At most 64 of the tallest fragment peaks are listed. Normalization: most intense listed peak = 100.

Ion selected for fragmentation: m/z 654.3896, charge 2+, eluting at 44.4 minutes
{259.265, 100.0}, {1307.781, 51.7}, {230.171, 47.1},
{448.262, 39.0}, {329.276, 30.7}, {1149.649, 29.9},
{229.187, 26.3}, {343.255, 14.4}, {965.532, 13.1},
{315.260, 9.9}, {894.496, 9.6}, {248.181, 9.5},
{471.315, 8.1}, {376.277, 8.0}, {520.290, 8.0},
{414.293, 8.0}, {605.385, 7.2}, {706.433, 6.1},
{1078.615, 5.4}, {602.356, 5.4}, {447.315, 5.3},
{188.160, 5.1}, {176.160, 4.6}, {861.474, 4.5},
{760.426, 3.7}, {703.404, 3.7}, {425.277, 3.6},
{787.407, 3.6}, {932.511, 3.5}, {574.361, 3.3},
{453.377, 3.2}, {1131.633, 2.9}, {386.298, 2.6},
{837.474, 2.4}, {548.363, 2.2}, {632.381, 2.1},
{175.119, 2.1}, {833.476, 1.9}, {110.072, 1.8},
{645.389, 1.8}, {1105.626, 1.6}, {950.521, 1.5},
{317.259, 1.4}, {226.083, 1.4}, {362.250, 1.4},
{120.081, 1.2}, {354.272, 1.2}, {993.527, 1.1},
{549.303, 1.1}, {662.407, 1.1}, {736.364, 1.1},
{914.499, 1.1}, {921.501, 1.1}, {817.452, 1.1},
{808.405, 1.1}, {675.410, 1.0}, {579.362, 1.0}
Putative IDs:
  (tmt)-LAGMTGTAK(tmt) 99%
Chemical formula: C51[13C]8H104N12[15N]2O16S
Protein: Protein translocase subunit SecA (secA, P28366)
Taxon: Bacillus subtilis
Neutral mass: 1306.765 Da
What each peak is: 376.277 -> y1 | 447.315 -> y2 | 548.363 -> y3 | 605.385 -> y4 | 706.433 -> y5 | 837.474 -> y6 | 894.496 -> y7 | 965.532 -> y8 | 343.255 -> b1 | 414.293 -> b2 | 471.315 -> b3 | 602.356 -> b4 | 703.404 -> b5 | 760.426 -> b6 | 861.474 -> b7 | 932.511 -> b8 | 914.499 -> b8-H2O | 315.260 -> a1 | 386.298 -> a2 | 574.361 -> a4 | 675.410 -> a5 | 833.476 -> a7 | 645.389 -> prec-H2O^2 | 1307.781 -> prec | 230.171 -> intact tag

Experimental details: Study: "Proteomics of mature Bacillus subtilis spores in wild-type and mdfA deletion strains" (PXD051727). Sample species: Bacillus subtilis PY79. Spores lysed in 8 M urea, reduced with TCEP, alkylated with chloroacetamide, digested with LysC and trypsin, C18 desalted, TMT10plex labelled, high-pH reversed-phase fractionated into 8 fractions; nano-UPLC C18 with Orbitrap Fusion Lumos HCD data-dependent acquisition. Recorded for this sample: strain: PY79; material: mature spores; extract: high pH reversed-phase peptide fraction; fraction: 7. The enzyme used for digestion was trypsin.